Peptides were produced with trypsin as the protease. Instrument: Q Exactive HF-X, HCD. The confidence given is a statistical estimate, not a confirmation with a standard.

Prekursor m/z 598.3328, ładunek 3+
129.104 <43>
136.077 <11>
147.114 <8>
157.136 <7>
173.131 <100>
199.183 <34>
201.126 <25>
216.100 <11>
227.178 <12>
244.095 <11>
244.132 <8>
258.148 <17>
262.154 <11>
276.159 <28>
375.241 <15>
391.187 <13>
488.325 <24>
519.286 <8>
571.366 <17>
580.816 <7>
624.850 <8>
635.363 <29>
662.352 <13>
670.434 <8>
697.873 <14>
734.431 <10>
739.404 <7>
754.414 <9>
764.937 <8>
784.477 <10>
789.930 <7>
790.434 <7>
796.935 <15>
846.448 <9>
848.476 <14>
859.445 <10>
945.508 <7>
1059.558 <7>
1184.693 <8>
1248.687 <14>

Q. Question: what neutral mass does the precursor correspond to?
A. Neutral mass: 1791.977 Da; formula: (m/z − 1.00728) × 3.

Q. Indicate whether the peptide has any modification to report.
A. Yes; oxidation on M12.

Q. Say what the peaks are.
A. y2 (262.154); y3 (375.241); y4 (488.325); y5 (635.363); y6 (734.431); y7 (848.476); y11 (1248.687); y11^2+ (624.850); y14^2+ (796.935); b2 (201.126); b8 (846.448); b9 (945.508); b10 (1059.558); y5-CH4SO (571.366); y6-CH4SO (670.434); y7-CH4SO (784.477); y11-CH4SO (1184.693); y14-CH4SO^2+ (764.937); a2 (173.131); LL-CO internal (199.183); LL internal (227.178); DK internal (244.132)

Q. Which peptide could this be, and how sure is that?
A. SLTDKPFGVNVM(ox)LLSR
ID confidence: 99%
Lower-ranked matches: none in contention

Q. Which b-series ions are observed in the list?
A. b2, b8, b9 and b10.

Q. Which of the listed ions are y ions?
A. y2, y3, y4, y5, y6, y7, y11 and y14.